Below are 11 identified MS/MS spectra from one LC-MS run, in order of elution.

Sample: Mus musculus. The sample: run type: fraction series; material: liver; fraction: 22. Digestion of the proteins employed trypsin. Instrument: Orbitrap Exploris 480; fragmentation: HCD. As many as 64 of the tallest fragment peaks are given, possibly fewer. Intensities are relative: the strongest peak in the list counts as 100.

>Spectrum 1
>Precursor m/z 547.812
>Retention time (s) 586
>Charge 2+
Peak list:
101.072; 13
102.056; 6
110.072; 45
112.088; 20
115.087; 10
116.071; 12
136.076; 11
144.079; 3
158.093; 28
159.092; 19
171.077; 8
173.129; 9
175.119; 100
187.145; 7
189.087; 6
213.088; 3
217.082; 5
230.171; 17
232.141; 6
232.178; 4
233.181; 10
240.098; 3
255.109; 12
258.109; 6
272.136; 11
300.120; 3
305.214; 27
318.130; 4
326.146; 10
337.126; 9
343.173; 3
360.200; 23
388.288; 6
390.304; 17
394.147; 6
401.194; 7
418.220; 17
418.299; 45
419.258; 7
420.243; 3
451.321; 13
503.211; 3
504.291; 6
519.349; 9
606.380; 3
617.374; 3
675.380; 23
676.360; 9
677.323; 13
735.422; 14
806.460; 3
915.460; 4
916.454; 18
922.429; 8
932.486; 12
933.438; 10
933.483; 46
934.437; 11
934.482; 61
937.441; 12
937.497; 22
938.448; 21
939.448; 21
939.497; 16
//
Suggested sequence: [TMTpro]-ISTEANR [probable]
Modified residues: a TMTpro tag on the N-terminus
Chemical formula: C39[13C]7H80N12[15N]2O16
Cleavages seen: 5 of 6
Fragment annotation:
y1: 175.119
b1: 418.299
y1-17: 158.093
cleaved tag: 305.214
y3: 360.200
Imm-R-17: 112.088
a1: 390.304
b4: 735.422
y6: 677.323
y2-17: 272.136
Imm-E: 102.056
internal-STE: 318.130
y3-17: 343.173
b3: 606.380
internal-STE-18: 300.120
b5: 806.460

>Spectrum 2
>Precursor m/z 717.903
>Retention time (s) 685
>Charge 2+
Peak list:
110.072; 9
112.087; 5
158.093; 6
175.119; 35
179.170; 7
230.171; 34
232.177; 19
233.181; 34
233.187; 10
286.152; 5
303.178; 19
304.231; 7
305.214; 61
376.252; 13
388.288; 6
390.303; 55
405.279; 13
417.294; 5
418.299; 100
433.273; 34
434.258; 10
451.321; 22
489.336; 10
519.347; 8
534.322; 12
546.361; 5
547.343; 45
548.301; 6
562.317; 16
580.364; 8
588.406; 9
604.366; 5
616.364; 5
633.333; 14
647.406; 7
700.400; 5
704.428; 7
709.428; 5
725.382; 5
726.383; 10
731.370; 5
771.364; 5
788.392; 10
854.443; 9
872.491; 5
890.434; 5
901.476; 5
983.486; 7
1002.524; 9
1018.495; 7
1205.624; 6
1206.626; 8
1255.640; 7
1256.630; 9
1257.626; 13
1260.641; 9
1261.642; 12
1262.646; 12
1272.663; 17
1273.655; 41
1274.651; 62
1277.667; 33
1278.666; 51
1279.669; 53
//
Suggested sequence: [TMTpro]-QTLGPTTEQR [secure]
Modified residues: a TMTpro tag on the N-terminus
Chemical formula: C54[13C]7H104N16[15N]2O21
Cleavages seen: 6 of 9
Fragment annotation:
cleaved tag: 305.214
y1: 175.119
b1: 433.273
y2: 303.178
a1: 405.279
b2: 534.322
y7: 788.392
y9: 1002.524
b3: 647.406
b4: 704.428
y1-17: 158.093
y6: 731.370
y7-17: 771.364
y8: 901.476
y2-17: 286.152
Imm-R-17: 112.087

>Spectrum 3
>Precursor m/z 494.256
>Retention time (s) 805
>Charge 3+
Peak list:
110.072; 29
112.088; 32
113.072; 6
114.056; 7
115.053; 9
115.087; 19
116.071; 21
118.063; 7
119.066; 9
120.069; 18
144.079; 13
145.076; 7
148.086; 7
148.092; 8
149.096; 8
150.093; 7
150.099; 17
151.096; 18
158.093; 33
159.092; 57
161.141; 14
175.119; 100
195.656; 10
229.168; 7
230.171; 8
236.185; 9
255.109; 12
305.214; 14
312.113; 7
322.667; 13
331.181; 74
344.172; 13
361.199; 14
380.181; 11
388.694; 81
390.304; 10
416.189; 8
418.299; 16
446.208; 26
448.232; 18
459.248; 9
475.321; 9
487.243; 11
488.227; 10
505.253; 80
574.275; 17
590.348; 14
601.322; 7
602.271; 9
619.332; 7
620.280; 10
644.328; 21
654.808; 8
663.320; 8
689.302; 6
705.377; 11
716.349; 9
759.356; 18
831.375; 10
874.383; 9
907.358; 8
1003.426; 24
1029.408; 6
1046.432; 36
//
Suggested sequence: [TMTpro]-IGDDDRGSWR [secure]
Modified residues: a TMTpro tag on the N-terminus
Chemical formula: C56[13C]7H98N18[15N]2O21
Cleavages seen: 9 of 9
Fragment annotation:
y1: 175.119
y6^2: 388.694
y4: 505.253
y5^2: 331.181
Imm-W: 159.092
y9-17: 1046.432
y1-17: 158.093
Imm-R-17: 112.088
y7^2: 446.208
y5-17: 644.328
y3: 448.232
y6-17: 759.356
b1: 418.299
b3: 590.348
cleaved tag: 305.214
y2: 361.199
y2-17: 344.172
y5-17^2: 322.667
y4-18: 487.243
b4: 705.377
y6-17^2: 380.181
a1: 390.304
y4-17: 488.227
y7-17: 874.383
b2: 475.321
internal-DRGS: 416.189

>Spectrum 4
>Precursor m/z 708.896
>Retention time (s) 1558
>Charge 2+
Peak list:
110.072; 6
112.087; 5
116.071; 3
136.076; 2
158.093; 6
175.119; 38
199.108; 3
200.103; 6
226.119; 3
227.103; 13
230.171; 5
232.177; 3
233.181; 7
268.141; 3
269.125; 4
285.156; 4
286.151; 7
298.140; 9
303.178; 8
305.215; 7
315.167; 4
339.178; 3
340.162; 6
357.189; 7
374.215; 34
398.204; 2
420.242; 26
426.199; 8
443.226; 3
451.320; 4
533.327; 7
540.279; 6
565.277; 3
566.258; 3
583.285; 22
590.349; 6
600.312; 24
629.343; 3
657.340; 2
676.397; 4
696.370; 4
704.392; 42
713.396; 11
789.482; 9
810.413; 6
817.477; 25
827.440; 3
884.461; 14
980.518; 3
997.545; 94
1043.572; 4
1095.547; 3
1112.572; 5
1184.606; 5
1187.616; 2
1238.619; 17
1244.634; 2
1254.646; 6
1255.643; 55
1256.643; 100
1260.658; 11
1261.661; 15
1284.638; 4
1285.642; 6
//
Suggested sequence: [TMTpro]-DLGNLPEAQR [secure]
Modified residues: a TMTpro tag on the N-terminus
Chemical formula: C54[13C]7H102N16[15N]2O20
Cleavages seen: 8 of 9
Fragment annotation:
y9: 997.545
b4: 704.392
y1: 175.119
y3: 374.215
b1: 420.242
b5: 817.477
y5: 600.312
y5-17: 583.285
y8: 884.461
internal-PE: 227.103
y6: 713.396
a5: 789.482
internal-PEA: 298.140
y2: 303.178
internal-PEAQ: 426.199
cleaved tag: 305.215
y3-17: 357.189
y2-17: 286.151
b2: 533.327
y7-17: 810.413
internal-AQ: 200.103
y1-17: 158.093
b3: 590.349
Imm-R-17: 112.087
internal-LGN: 285.156
a4: 676.397
b7: 1043.572
y6-17: 696.370
internal-PE-28: 199.108
y7: 827.440
y9-17: 980.518

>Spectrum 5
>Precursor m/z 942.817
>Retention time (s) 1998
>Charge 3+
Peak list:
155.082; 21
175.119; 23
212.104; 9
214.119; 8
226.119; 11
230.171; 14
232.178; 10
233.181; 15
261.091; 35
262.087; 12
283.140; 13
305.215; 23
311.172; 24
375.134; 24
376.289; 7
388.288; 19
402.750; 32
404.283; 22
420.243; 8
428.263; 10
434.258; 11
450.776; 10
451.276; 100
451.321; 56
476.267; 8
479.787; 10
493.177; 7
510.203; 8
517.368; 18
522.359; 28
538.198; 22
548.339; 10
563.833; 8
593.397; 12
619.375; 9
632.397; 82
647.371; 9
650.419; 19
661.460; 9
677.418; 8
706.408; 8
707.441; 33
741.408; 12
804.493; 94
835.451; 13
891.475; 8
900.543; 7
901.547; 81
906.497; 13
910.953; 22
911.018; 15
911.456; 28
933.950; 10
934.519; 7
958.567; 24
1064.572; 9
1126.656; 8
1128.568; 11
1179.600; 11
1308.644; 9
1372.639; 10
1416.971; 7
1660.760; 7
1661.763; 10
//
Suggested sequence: [Acetyl]-AM[Oxidation]NYSAK[TMTpro]DEVDGGPAGPPGGAAK[TMTpro] [secure]
Modified residues: acetylation on the N-terminus, oxidation on M2, a TMTpro tag on K7 and a TMTpro tag on K23
Chemical formula: C109[13C]14H194N28[15N]4O41S
Cleavages seen: 14 of 22
Fragment annotation:
y7^2: 451.276
y6: 804.493
y7: 901.547
y1: 451.321
b2: 261.091
y5: 707.441
y6^2: 402.750
y2: 522.359
b3: 375.134
y8: 958.567
cleaved tag: 305.215
b4: 538.198
internal-GP: 155.082
y4: 650.419
internal-GGPA: 283.140
internal-M[Oxidation]N: 262.087
y3: 593.397
b7: 1128.568
internal-GPA: 226.119
b8-64: 1179.600
b9: 1372.639
internal-K[TMTpro]D: 548.339
y8^2: 479.787
b7-64: 1064.572
internal-AK[TMTpro]D: 619.375
b9-64: 1308.644
internal-GGP: 212.104
y10: 1126.656
a4: 510.203
y10^2: 563.833
internal-SAK[TMTpro]D: 706.408

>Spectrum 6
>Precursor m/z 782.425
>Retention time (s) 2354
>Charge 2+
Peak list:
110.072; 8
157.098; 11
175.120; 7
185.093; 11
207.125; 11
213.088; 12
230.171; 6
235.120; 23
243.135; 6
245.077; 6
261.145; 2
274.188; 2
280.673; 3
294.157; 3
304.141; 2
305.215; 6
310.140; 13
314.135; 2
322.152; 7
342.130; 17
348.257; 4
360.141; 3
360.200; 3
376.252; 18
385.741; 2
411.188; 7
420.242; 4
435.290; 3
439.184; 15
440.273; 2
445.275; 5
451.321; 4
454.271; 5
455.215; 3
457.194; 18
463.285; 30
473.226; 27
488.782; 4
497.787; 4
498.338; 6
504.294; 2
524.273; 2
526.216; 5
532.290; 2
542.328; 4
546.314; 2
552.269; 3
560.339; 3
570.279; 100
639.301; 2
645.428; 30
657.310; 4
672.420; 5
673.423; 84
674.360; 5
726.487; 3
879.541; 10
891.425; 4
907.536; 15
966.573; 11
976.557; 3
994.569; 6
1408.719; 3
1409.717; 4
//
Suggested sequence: [TMTpro]-ASPLPHSPPDEL [secure]
Modified residues: a TMTpro tag on the N-terminus
Chemical formula: C64[13C]7H111N15[15N]2O22
Cleavages seen: 8 of 11
Fragment annotation:
y5: 570.279
b4: 673.423
a4: 645.428
b2: 463.285
y4: 473.226
internal-PH: 235.120
b1: 376.252
internal-PDE: 342.130
internal-PPDE: 439.184
b6: 907.536
internal-PPD: 310.140
internal-PD: 213.088
internal-SP: 185.093
internal-SP-28: 157.098
a7: 966.573
internal-PH-28: 207.125
a6: 879.541
Imm-H: 110.072
internal-PHS: 322.152
cleaved tag: 305.215
b7: 994.569
y2-18: 243.135
internal-DE: 245.077
b6^2: 454.271
b2-18: 445.275
y6: 657.310
a1: 348.257
y8: 891.425
b7^2: 497.787
b7-18^2: 488.782
b3-18: 542.328
y4-18: 455.215
b3: 560.339
y5-18: 552.269
a2: 435.290
b7-18: 976.557
b8^2: 546.314
internal-PLPHS: 532.290
internal-PHS-18: 304.141
y2: 261.145
y6-18: 639.301

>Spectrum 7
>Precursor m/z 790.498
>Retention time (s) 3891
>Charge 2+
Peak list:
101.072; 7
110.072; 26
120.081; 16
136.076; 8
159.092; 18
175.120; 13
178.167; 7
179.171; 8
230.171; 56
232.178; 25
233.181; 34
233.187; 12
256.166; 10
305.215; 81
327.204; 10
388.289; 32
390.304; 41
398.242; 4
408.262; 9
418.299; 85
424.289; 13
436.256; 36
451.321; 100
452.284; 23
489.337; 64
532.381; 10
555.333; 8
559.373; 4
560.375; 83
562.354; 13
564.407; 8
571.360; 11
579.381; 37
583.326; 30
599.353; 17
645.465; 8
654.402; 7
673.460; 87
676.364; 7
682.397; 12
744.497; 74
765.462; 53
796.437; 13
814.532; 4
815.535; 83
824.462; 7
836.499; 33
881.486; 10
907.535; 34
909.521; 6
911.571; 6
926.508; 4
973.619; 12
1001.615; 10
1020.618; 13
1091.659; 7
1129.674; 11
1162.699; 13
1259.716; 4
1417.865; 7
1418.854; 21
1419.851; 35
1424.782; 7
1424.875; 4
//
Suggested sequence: [TMTpro]-LAALAAWQK[TMTpro] [secure]
Modified residues: a TMTpro tag on the N-terminus and a TMTpro tag on K9
Chemical formula: C62[13C]14H124N14[15N]4O17
Cleavages seen: 8 of 8
Fragment annotation:
y1: 451.321
b4: 673.460
b1: 418.299
b3: 560.375
b6: 815.535
cleaved tag: 305.215
b5: 744.497
b2: 489.337
y3: 765.462
a1: 390.304
y2: 579.381
y5: 907.535
y4: 836.499
Imm-W: 159.092
y2-17: 562.354
y6: 1020.618
y8: 1162.699
a7: 973.619
b8: 1129.674
internal-AALA: 327.204
b7: 1001.615
internal-AAL: 256.166
a3: 532.381
a4: 645.465
Imm-Q: 101.072
y7: 1091.659

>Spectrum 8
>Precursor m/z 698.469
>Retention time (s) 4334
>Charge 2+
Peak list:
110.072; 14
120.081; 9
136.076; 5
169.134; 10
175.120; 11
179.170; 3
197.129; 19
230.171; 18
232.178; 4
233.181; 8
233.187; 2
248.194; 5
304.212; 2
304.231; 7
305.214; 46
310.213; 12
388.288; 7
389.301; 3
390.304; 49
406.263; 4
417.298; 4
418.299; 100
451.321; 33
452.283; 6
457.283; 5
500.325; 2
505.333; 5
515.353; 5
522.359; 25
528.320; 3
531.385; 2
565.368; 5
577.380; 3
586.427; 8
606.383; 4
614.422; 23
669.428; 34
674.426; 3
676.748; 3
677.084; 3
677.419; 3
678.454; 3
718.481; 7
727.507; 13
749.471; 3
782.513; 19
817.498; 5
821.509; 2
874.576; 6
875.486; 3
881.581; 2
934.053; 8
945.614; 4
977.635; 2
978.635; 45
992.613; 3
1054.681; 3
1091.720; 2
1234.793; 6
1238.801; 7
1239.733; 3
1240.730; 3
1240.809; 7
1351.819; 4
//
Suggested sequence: [TMTpro]-LPVIFAK[TMTpro] [secure]
Modified residues: a TMTpro tag on the N-terminus and a TMTpro tag on K7
Chemical formula: C56[13C]14H116N10[15N]4O14
Cleavages seen: 6 of 6
Fragment annotation:
b1: 418.299
a1: 390.304
cleaved tag: 305.214
y6: 978.635
y3: 669.428
y1: 451.321
y2: 522.359
b3: 614.422
internal-PV: 197.129
y4: 782.513
b4: 727.507
internal-PVI: 310.213
internal-PV-28: 169.134
Imm-F: 120.081
a3: 586.427
b5: 874.576
internal-PVIF: 457.283
y2-17: 505.333
b2: 515.353
b6: 945.614
internal-PVIFA: 528.320
y5: 881.581

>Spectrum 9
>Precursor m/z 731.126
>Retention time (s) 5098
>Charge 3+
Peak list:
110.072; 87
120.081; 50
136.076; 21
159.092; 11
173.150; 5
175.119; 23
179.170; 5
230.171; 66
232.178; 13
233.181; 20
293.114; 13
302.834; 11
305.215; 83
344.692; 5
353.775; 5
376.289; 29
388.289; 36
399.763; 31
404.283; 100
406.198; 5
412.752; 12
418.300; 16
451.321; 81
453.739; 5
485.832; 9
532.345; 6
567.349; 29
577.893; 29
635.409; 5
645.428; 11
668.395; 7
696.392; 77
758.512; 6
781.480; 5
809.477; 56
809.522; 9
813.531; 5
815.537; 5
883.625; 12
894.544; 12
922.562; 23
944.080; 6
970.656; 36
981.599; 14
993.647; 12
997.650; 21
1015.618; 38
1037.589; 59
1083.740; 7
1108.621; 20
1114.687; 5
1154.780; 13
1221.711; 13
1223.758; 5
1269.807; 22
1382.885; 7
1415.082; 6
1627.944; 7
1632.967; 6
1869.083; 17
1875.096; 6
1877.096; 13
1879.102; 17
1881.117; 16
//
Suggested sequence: [TMTpro]-VYELIDALSK[TMTpro]K[TMTpro] [secure]
Modified residues: a TMTpro tag on the N-terminus, a TMTpro tag on K10 and a TMTpro tag on K11
Chemical formula: C83[13C]21H174N16[15N]6O27
Cleavages seen: 10 of 10
Fragment annotation:
b1: 404.283
cleaved tag: 305.215
y1: 451.321
b3: 696.392
b6: 1037.589
b4: 809.477
y3: 970.656
a1: 376.289
y5^2: 577.893
b2: 567.349
b5: 922.562
y6: 1269.807
Imm-Y: 136.076
b7: 1108.621
b8: 1221.711
internal-YE: 293.114
y5: 1154.780
y10^2: 894.544
y2: 883.625
y3^2: 485.832
a3: 668.395
y7: 1382.885
y4: 1083.740
internal-YEL: 406.198
y6^2: 635.409
a4: 781.480

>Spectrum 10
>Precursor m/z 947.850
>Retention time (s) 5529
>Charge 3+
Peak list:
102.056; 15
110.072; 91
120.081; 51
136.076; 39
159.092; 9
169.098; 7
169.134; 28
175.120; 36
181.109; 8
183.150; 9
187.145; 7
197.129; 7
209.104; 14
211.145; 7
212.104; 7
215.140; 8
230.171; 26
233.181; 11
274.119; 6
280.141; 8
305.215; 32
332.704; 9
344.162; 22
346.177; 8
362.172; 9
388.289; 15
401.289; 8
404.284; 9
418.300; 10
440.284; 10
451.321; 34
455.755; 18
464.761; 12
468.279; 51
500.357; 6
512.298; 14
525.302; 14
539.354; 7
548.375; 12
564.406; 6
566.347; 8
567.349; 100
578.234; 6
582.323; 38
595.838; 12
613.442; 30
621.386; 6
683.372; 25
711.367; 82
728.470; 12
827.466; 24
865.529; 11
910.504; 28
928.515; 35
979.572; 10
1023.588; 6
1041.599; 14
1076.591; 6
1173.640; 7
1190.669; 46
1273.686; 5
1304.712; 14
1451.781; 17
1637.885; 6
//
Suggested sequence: [TMTpro]-YVPYTLYSVFNPNNHDLVLIR [secure]
Modified residues: a TMTpro tag on the N-terminus
Chemical formula: C128[13C]7H202N30[15N]2O35
Cleavages seen: 16 of 20
Fragment annotation:
b2: 567.349
Imm-H: 110.072
Imm-F: 120.081
b1: 468.279
y10: 1190.669
Imm-Y: 136.076
y1: 175.120
b5: 928.515
cleaved tag: 305.215
y5: 613.442
internal-VP-28: 169.134
b5-18: 910.504
b4: 827.466
internal-PYT-18: 344.162
y12: 1451.781
b6: 1041.599
y11: 1304.712
y10^2: 595.838
y6: 728.470
y7: 865.529
a1: 440.284
y8: 979.572
internal-PYT: 362.172
y3: 401.289
internal-TL: 215.140
internal-VP: 197.129
internal-NP: 212.104
internal-TL-28: 187.145
a2: 539.354
y10-17: 1173.640
y4: 500.357
y14: 1637.885
b6-18: 1023.588
y9-17: 1076.591
internal-PNNHD: 578.234
b8-18: 1273.686

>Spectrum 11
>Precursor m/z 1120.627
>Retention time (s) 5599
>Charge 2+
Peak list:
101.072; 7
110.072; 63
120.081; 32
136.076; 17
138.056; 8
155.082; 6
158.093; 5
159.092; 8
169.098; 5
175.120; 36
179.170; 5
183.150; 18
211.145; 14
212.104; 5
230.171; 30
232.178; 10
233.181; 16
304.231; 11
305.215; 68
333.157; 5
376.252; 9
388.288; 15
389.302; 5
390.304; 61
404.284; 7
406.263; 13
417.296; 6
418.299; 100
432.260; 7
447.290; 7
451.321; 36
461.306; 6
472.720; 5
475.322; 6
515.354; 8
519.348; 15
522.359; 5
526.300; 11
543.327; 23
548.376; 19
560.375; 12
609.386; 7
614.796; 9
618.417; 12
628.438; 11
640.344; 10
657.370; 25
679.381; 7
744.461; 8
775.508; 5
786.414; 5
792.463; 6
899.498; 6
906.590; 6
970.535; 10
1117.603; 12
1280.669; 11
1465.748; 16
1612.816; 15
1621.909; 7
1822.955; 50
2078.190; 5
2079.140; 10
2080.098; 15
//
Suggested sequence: [TMTpro]-LPIFGQYFALENPGTIR [secure]
Modified residues: a TMTpro tag on the N-terminus
Chemical formula: C100[13C]7H163N23[15N]2O27
Cleavages seen: 12 of 16
Fragment annotation:
b1: 418.299
cleaved tag: 305.215
a1: 390.304
y16: 1822.955
y1: 175.120
Imm-F: 120.081
y6: 657.370
y5: 543.327
internal-PI-28: 183.150
Imm-Y: 136.076
y13: 1465.748
y14: 1612.816
internal-PI: 211.145
y10: 1117.603
y11: 1280.669
y5-17: 526.300
b3: 628.438
y6-17: 640.344
y9: 970.535
b2: 515.354
Imm-Q: 101.072
internal-PG: 155.082
y8: 899.498
internal-NP: 212.104
y1-17: 158.093
y7: 786.414
b4: 775.508
internal-FGQ: 333.157